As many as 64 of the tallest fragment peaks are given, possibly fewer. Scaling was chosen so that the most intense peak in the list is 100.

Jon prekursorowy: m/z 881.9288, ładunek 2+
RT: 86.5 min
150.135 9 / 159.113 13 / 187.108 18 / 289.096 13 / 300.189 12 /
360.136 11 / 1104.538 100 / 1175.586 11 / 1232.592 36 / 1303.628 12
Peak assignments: 1104.538: y11 | 1175.586: y12 | 1232.592: y13 | 1303.628: y14 | 187.108: b2 | 300.189: b3 | 159.113: a2 | 289.096: internal C(cam)AG | 360.136: internal C(cam)AGA
Call: SVLC(cam)AGAPIDSNSAAAMK
Assignment confidence: high
Calculated monoisotopic mass: 1761.8390 Da; Protein match: AMP-binding domain-containing protein (mec-18, O45873); Measured neutral mass: 1761.843 Da

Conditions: Sample species: Caenorhabditis elegans. The sample: material: whole animals, neuronal proteins labelled by TurboID; genotype: pan-neuronal pkc-1(A160E) gain of function; pan-neuronal TurboID; time: young adult; extract: streptavidin-enriched proteins, total peptides. The enzyme used for digestion was trypsin. Fragmentation: HCD; instrument: Q Exactive HF.